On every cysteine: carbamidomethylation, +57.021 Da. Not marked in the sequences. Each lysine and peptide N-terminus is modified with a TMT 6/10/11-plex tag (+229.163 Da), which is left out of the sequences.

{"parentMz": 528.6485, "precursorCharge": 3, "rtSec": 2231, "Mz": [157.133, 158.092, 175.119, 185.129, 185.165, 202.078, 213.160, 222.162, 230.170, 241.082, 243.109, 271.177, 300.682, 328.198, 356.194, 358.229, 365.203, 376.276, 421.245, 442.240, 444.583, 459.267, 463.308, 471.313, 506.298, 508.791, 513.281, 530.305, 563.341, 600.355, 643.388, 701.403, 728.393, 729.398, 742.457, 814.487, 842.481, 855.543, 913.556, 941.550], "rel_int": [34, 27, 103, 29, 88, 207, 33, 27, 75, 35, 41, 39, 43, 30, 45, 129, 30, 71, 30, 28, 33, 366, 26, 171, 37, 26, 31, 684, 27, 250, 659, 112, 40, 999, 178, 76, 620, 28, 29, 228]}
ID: QIEELVIAGNIR (0.99)
Modified residues: only the fixed ones | Formula: C67[13C]4H123N18[15N]O21 | Calculated monoisotopic mass: 1582.9245 Da | Error: -0.6 ppm | Bonds covered: 9 of 11 | Source protein: Toxic anion resistance protein (EU348_14695, A0A411DU48) | Location: 172-183
Interpreted peaks: IA-CO internal at 157.13 | y_1-NH3 at 158.09 | y_1 at 175.12 | IA internal at 185.13 | LV-CO internal at 185.17 | LV internal at 213.16 | tag ion at 230.17 | AGN internal at 243.11 | y_2-NH3 at 271.18 | IAGN internal at 356.19 | b_1 at 358.23 | y_4-NH3 at 442.24 | y_4 at 459.27 | b_2 at 471.31 | y_5-NH3 at 513.28 | y_5 at 530.31 | b_3 at 600.36 | y_6 at 643.39 | a_4 at 701.40 | b_4 at 729.40 | y_7 at 742.46 | a_5 at 814.49 | b_5 at 842.48 | y_8 at 855.54 | a_6 at 913.56 | b_6 at 941.55

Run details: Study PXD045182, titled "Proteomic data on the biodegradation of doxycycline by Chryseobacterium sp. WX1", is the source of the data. The sample comes from Chryseobacterium sp. P567. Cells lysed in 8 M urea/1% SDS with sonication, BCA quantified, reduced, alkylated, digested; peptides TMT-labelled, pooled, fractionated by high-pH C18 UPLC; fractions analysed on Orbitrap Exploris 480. Proteins were proteolysed with trypsin. Setup: Orbitrap Exploris 480, HCD.